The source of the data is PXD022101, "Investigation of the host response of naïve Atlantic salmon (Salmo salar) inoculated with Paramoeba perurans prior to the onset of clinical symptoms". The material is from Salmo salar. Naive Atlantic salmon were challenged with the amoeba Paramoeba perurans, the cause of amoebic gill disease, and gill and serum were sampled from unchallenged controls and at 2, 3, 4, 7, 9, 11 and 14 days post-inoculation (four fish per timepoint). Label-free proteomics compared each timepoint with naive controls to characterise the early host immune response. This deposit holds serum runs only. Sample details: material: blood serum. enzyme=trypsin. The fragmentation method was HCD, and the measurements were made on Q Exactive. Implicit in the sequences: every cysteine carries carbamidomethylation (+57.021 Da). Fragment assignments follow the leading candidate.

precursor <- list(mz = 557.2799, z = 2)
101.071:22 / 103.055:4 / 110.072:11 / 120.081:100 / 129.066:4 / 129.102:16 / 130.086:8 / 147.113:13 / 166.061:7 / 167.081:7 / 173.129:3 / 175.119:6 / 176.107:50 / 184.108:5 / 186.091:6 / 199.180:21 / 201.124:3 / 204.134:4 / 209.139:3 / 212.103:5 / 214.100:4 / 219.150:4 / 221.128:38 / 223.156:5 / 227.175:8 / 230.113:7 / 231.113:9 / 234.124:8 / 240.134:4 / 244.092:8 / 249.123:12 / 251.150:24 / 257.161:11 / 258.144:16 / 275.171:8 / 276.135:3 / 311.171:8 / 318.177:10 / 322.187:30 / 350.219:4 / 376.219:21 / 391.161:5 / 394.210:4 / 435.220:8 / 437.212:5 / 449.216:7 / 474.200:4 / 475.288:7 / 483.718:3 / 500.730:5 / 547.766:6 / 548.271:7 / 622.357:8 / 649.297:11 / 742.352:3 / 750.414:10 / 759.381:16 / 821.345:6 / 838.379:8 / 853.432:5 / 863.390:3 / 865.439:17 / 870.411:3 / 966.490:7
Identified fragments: [(101.071, "immonium Q"), (120.081, "immonium F"), (129.066, "internal-GA"), (129.102, "y1-H2O"), (130.086, "y1-NH3"), (147.113, "y1"), (173.129, "internal-VT-CO"), (201.124, "internal-VT"), (212.103, "internal-TQ-H2O"), (221.128, "a2"), (230.113, "internal-TQ"), (231.113, "b2-H2O"), (244.092, "internal-N(+0.98)GA"), (249.123, "b2"), (257.161, "y2-H2O"), (258.144, "y2-NH3"), (275.171, "y2"), (276.135, "internal-GAF"), (376.219, "y3"), (391.161, "internal-N(+0.98)GAF"), (474.200, "b5-H2O"), (475.288, "y4"), (548.271, "prec-H2O++"), (622.357, "y5"), (750.414, "y7"), (865.439, "y8"), (966.490, "y9")]
Hits:
* FTN(+0.98)GAFVTQK | 99%
Mods: deamidation on N3 | Share of listed intensity explained: 53% | Cleavages seen: 8 of 9 | Neutral mass: 1112.545 Da | Residues the ladder does not order: G4-A5